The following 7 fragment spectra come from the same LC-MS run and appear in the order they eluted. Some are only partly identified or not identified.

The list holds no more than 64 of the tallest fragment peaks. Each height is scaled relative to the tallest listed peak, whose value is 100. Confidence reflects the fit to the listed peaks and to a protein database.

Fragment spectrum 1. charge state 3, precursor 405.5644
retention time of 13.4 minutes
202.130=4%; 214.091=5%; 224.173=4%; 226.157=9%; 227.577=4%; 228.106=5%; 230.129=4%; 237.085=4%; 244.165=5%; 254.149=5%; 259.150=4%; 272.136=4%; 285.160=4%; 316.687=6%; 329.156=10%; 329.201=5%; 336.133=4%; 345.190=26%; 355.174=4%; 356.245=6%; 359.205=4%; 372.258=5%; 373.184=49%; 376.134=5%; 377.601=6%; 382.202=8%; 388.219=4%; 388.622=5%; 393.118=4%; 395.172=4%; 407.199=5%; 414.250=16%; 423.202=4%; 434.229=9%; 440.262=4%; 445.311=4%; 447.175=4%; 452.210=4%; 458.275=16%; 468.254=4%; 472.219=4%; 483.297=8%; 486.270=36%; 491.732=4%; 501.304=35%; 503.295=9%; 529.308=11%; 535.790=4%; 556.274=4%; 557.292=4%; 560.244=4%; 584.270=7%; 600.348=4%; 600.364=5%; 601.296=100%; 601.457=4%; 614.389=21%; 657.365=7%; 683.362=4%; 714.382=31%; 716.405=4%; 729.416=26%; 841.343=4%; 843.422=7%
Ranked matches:
1) RDTLEVEKPK (prob. 99%)
Formula: C52H91N15O18; Theoretical neutral mass: 1213.6667 Da; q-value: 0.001
Assigned peaks:
202.130=4% [?]; 214.091=5% [?]; 224.173=4% [?]; 226.157=9% [y2-H2O]; 227.577=4% [?]; 228.106=5% [?]; 230.129=4% [?]; 237.085=4% [?]; 244.165=5% [y2]; 254.149=5% [?]; 259.150=4% [?]; 272.136=4% [b2]; 285.160=4% [?]; 316.687=6% [?]; 329.156=10% [?]; 329.201=5% [?]; 336.133=4% [?]; 345.190=26% [a3]; 355.174=4% [b3-H2O]; 356.245=6% [?]; 359.205=4% [?]; 372.258=5% [y3]; 373.184=49% [b3]; 376.134=5% [?]; 377.601=6% [?]; 382.202=8% [?]; 388.219=4% [?]; 388.622=5% [?]; 393.118=4% [?]; 395.172=4% [?]; 407.199=5% [?]; 414.250=16% [?]; 423.202=4% [?]; 434.229=9% [?]; 440.262=4% [?]; 445.311=4% [?]; 447.175=4% [?]; 452.210=4% [?]; 458.275=16% [a4]; 468.254=4% [b4-H2O]; 472.219=4% [?]; 483.297=8% [y4-H2O]; 486.270=36% [b4]; 491.732=4% [?]; 501.304=35% [y4]; 503.295=9% [?]; 529.308=11% [?]; 535.790=4% [?]; 556.274=4% [?]; 557.292=4% [?]; 560.244=4% [?]; 584.270=7% [?]; 600.348=4% [?]; 600.364=5% [?]; 601.296=100% [?]; 601.457=4% [?]; 614.389=21% [?]; 657.365=7% [?]; 683.362=4% [?]; 714.382=31% [b6]; 716.405=4% [?]; 729.416=26% [y6]; 841.343=4% [?]; 843.422=7% [b7]

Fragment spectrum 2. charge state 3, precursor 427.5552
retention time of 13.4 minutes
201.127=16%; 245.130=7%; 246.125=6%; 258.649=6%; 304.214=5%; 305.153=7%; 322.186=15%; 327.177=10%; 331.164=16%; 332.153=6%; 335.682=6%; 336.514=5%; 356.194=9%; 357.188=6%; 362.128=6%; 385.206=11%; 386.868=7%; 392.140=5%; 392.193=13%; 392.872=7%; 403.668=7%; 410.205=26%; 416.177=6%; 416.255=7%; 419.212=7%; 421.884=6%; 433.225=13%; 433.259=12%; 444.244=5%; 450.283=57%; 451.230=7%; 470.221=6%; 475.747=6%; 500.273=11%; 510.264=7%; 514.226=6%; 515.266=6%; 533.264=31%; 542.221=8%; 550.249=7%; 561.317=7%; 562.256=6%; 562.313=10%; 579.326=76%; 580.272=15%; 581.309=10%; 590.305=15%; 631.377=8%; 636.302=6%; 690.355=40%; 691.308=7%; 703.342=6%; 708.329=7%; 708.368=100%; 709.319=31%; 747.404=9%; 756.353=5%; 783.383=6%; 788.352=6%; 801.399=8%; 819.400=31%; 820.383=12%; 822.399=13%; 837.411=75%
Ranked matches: unassigned

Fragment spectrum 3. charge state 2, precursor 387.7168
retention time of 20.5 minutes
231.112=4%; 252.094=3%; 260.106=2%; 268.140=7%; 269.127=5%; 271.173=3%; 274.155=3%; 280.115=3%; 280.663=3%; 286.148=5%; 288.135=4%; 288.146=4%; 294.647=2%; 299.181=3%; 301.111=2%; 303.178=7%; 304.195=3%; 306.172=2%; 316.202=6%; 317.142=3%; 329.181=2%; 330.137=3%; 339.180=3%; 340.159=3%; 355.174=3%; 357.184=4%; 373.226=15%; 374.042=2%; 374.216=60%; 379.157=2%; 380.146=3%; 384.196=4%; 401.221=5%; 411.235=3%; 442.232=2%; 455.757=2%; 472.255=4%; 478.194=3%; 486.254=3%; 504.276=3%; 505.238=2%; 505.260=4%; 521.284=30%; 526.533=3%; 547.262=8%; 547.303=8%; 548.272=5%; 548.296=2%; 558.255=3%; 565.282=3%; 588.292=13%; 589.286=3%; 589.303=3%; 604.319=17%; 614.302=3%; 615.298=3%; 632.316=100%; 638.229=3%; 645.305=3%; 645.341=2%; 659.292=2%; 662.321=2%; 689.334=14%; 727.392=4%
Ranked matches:
1) GLT[Dehydrated]FAQR (prob. 90%)
Formula: C35H55N11O9; Theoretical neutral mass: 773.4184 Da; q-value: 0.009
Assigned peaks:
231.112=4% [?]; 252.094=3% [?]; 260.106=2% [?]; 268.140=7% [?]; 269.127=5% [?]; 271.173=3% [?]; 274.155=3% [?]; 280.115=3% [?]; 280.663=3% [?]; 286.148=5% [y2-NH3]; 288.135=4% [?]; 288.146=4% [?]; 294.647=2% [?]; 299.181=3% [?]; 301.111=2% [?]; 303.178=7% [y2]; 304.195=3% [?]; 306.172=2% [?]; 316.202=6% [?]; 317.142=3% [?]; 329.181=2% [?]; 330.137=3% [?]; 339.180=3% [?]; 340.159=3% [?]; 355.174=3% [?]; 357.184=4% [y3-NH3]; 373.226=15% [a4]; 374.042=2% [?]; 374.216=60% [y3]; 379.157=2% [?]; 380.146=3% [?]; 384.196=4% [?]; 401.221=5% [b4]; 411.235=3% [?]; 442.232=2% [?]; 455.757=2% [?]; 472.255=4% [b5]; 478.194=3% [?]; 486.254=3% [?]; 504.276=3% [?]; 505.238=2% [?]; 505.260=4% [?]; 521.284=30% [y4]; 526.533=3% [?]; 547.262=8% [?]; 547.303=8% [?]; 548.272=5% [?]; 548.296=2% [?]; 558.255=3% [?]; 565.282=3% [?]; 588.292=13% [?]; 589.286=3% [?]; 589.303=3% [?]; 604.319=17% [y5]; 614.302=3% [?]; 615.298=3% [?]; 632.316=100% [?]; 638.229=3% [?]; 645.305=3% [?]; 645.341=2% [?]; 659.292=2% [?]; 662.321=2% [?]; 689.334=14% [?]; 727.392=4% [?]

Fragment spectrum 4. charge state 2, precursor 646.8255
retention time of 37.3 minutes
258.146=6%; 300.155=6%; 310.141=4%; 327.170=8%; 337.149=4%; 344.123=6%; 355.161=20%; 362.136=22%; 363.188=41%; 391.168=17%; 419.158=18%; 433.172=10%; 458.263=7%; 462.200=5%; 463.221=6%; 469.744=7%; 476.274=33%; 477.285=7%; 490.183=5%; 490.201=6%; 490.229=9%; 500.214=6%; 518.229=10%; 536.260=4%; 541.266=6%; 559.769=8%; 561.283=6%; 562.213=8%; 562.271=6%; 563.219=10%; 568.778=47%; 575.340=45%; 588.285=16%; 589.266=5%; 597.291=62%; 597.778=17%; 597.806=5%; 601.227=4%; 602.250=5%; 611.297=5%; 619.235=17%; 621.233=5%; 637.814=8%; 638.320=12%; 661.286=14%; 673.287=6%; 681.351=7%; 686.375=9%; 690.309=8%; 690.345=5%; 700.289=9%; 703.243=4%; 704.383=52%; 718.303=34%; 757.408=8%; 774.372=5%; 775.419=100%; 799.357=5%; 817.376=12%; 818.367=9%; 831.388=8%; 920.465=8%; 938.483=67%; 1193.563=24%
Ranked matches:
1) VGS[Dehydrated]EYAEVLSEK (prob. 55%)
2) VGSE[Dehydrated]YAEVLSEK (prob. 35%)
The peaks do not settle the modification site.
Assigned peaks (top candidate):
258.146=6% [y2-H2O]; 300.155=6% [int AEV]; 310.141=4% [?]; 327.170=8% [?]; 337.149=4% [b4-H2O]; 344.123=6% [int S[Dehydrated]EY-H2O]; 355.161=20% [b4]; 362.136=22% [int S[Dehydrated]EY]; 363.188=41% [y3]; 391.168=17% [?]; 419.158=18% [int GS[Dehydrated]EY]; 433.172=10% [int S[Dehydrated]EYA]; 458.263=7% [y4-H2O]; 462.200=5% [?]; 463.221=6% [int YAEV]; 469.744=7% [y8++]; 476.274=33% [y4]; 477.285=7% [?]; 490.183=5% [?]; 490.201=6% [?]; 490.229=9% [a5]; 500.214=6% [b5-H2O]; 518.229=10% [b5]; 536.260=4% [?]; 541.266=6% [?]; 559.769=8% [y10-H2O++]; 561.283=6% [?]; 562.213=8% [?]; 562.271=6% [?]; 563.219=10% [?]; 568.778=47% [y10++]; 575.340=45% [y5]; 588.285=16% [y11-H2O++]; 589.266=5% [b6]; 597.291=62% [y11++]; 597.778=17% [?]; 597.806=5% [?]; 601.227=4% [?]; 602.250=5% [?]; 611.297=5% [?]; 619.235=17% [?]; 621.233=5% [?]; 637.814=8% [parent-H2O++]; 638.320=12% [parent-H2O++ iso1]; 661.286=14% [?]; 673.287=6% [?]; 681.351=7% [?]; 686.375=9% [y6-H2O]; 690.309=8% [a7]; 690.345=5% [?]; 700.289=9% [b7-H2O]; 703.243=4% [?]; 704.383=52% [y6]; 718.303=34% [b7]; 757.408=8% [y7-H2O]; 774.372=5% [?]; 775.419=100% [y7]; 799.357=5% [b8-H2O]; 817.376=12% [b8]; 818.367=9% [?]; 831.388=8% [?]; 920.465=8% [y8-H2O]; 938.483=67% [y8]; 1193.563=24% [y11]

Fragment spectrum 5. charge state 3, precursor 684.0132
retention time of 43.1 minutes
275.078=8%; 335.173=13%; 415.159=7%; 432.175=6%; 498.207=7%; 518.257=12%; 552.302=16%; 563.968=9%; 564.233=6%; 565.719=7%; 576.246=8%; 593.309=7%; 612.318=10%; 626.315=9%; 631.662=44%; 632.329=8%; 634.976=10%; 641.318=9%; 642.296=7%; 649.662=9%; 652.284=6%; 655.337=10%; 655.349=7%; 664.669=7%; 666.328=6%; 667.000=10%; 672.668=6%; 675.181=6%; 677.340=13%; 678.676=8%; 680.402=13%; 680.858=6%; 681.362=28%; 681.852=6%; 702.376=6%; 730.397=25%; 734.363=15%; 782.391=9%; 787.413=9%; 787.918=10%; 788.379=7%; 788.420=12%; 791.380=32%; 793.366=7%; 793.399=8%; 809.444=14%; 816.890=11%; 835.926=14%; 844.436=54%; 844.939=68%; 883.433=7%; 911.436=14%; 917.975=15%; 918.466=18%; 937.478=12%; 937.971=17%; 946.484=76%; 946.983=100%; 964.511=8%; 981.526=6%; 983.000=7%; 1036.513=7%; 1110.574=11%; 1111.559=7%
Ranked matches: unidentified

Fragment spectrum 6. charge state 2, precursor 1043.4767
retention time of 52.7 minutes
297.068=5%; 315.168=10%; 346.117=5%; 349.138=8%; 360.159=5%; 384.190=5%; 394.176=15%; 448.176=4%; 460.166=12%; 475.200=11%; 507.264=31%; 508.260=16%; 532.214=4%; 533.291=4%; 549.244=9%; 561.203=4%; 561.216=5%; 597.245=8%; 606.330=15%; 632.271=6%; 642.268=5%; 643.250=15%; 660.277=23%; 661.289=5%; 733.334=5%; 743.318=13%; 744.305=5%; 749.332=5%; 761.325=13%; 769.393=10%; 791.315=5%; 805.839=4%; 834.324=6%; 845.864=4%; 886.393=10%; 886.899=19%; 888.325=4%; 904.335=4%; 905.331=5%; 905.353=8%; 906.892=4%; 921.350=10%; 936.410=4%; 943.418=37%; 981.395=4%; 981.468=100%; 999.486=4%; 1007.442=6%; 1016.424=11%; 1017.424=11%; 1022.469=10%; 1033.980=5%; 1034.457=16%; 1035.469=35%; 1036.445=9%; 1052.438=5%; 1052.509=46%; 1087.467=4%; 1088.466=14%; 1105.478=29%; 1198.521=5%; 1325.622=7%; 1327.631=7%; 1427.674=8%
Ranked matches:
1) TVNC[Carbamidomethyl]GQTC[Carbamidomethyl]LAPDYVLC[Carbamidomethyl]SK (prob. 75%)
Assigned peaks:
297.068=5% [?]; 315.168=10% [b3]; 346.117=5% [int C[Carbamidomethyl]GQ]; 349.138=8% [?]; 360.159=5% [?]; 384.190=5% [?]; 394.176=15% [y3]; 448.176=4% [?]; 460.166=12% [?]; 475.200=11% [b4]; 507.264=31% [y4]; 508.260=16% [?]; 532.214=4% [b5]; 533.291=4% [?]; 549.244=9% [?]; 561.203=4% [?]; 561.216=5% [?]; 597.245=8% [?]; 606.330=15% [y5]; 632.271=6% [?]; 642.268=5% [b6-H2O]; 643.250=15% [b6-NH3]; 660.277=23% [b6]; 661.289=5% [?]; 733.334=5% [a7]; 743.318=13% [b7-H2O]; 744.305=5% [b7-NH3]; 749.332=5% [?]; 761.325=13% [b7]; 769.393=10% [y6]; 791.315=5% [?]; 805.839=4% [?]; 834.324=6% [?]; 845.864=4% [?]; 886.393=10% [y15++]; 886.899=19% [y15++ iso1]; 888.325=4% [?]; 904.335=4% [b8-NH3]; 905.331=5% [?]; 905.353=8% [?]; 906.892=4% [?]; 921.350=10% [b8]; 936.410=4% [?]; 943.418=37% [y16++]; 981.395=4% [?]; 981.468=100% [y8]; 999.486=4% [?]; 1007.442=6% [?]; 1016.424=11% [b9-H2O]; 1017.424=11% [b9-NH3]; 1022.469=10% [?]; 1033.980=5% [?]; 1034.457=16% [?]; 1035.469=35% [y9-NH3]; 1036.445=9% [?]; 1052.438=5% [?]; 1052.509=46% [y9]; 1087.467=4% [b10-H2O]; 1088.466=14% [b10-NH3]; 1105.478=29% [b10]; 1198.521=5% [?]; 1325.622=7% [y11]; 1327.631=7% [?]; 1427.674=8% [?]

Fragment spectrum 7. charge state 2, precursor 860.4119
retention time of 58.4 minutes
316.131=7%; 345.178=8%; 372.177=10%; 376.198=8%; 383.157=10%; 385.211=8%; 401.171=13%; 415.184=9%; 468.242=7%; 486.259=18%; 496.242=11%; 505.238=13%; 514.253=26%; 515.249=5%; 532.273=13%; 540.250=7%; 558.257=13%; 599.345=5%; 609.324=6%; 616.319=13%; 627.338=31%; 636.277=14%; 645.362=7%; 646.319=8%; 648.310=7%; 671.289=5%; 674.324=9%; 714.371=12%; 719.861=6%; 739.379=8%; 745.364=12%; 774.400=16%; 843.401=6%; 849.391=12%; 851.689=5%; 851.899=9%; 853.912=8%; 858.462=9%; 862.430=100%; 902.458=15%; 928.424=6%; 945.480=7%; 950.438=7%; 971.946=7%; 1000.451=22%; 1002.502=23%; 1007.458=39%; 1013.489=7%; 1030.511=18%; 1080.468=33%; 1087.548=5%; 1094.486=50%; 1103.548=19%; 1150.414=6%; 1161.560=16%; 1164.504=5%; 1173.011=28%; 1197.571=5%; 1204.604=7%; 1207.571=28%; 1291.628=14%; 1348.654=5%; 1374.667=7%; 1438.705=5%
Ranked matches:
1) EIEWMQQELEQQK selected as M+1 (prob. 99%)
Formula: C74H115N19O26S; Theoretical neutral mass: 1717.7981 Da; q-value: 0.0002
Assigned peaks:
316.131=7% [?]; 345.178=8% [?]; 372.177=10% [b3]; 376.198=8% [?]; 383.157=10% [?]; 385.211=8% [?]; 401.171=13% [?]; 415.184=9% [?]; 468.242=7% [?]; 486.259=18% [?]; 496.242=11% [?]; 505.238=13% [?]; 514.253=26% [?]; 515.249=5% [y4-NH3]; 532.273=13% [y4]; 540.250=7% [b4-H2O]; 558.257=13% [b4]; 599.345=5% [?]; 609.324=6% [?]; 616.319=13% [?]; 627.338=31% [?]; 636.277=14% [?]; 645.362=7% [y5]; 646.319=8% [?]; 648.310=7% [?]; 671.289=5% [b5-H2O]; 674.324=9% [y10++]; 714.371=12% [?]; 719.861=6% [?]; 739.379=8% [?]; 745.364=12% [?]; 774.400=16% [y6]; 843.401=6% [?]; 849.391=12% [?]; 851.689=5% [?]; 851.899=9% [?]; 853.912=8% [?]; 858.462=9% [?]; 862.430=100% [?]; 902.458=15% [y7]; 928.424=6% [?]; 945.480=7% [?]; 950.438=7% [?]; 971.946=7% [?]; 1000.451=22% [?]; 1002.502=23% [?]; 1007.458=39% [?]; 1013.489=7% [y8-NH3]; 1030.511=18% [y8]; 1080.468=33% [?]; 1087.548=5% [?]; 1094.486=50% [?]; 1103.548=19% [?]; 1150.414=6% [?]; 1161.560=16% [y9]; 1164.504=5% [?]; 1173.011=28% [?]; 1197.571=5% [?]; 1204.604=7% [?]; 1207.571=28% [?]; 1291.628=14% [?]; 1348.654=5% [?]; 1374.667=7% [?]; 1438.705=5% [?]

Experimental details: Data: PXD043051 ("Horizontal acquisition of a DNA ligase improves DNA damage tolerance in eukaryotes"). The sample is from Adineta vaga. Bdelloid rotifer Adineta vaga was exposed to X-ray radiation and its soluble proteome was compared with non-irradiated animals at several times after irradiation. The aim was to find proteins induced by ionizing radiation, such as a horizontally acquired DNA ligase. The sample: material: whole animal soluble protein extract. The protease used was trypsin. Tandem mass spectra were obtained on timsTOF Pro.